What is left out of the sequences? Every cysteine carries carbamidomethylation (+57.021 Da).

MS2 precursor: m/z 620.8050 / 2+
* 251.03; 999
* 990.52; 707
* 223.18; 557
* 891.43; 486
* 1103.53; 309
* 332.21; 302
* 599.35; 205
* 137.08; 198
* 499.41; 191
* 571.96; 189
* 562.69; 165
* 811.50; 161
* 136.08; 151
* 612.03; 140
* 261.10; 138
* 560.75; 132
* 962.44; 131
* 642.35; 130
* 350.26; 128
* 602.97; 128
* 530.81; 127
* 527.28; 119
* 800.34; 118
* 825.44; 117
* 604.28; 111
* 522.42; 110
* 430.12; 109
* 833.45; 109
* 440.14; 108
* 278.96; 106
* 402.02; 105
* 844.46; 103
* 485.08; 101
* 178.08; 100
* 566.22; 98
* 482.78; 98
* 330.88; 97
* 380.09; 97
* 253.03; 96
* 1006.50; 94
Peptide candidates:
- HLVYESDQNK[Label:13C(6)15N(2)], probability 99%
Formula: C47[13C]6H81N13[15N]2O19 | Precursor mass error: -1.7 ppm | Bond coverage: 5 of 9 | Precursor neutral mass: 1239.595 Da | Order taken from the database: Y4-E5, S6-D7, Q8-K10
Explained peaks: {"Y immonium": 136.08, "y1-H2O": 137.08, "a2": 223.18, "b2": 251.03, "b3-H2O": 332.21, "b3": 350.26, "y5": 599.35, "p-H2O++": 612.03, "b5": 642.35, "b7": 844.46, "y7": 891.43, "y8": 990.52, "y9": 1103.53}

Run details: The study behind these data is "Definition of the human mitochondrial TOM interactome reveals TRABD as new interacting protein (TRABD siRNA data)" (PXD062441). The sample comes from Homo sapiens. The proteins were cleaved with trypsin. Instrument used: Orbitrap Ascend. Fragmentation used: HCD. Fragment tolerance: 0.5 m/z.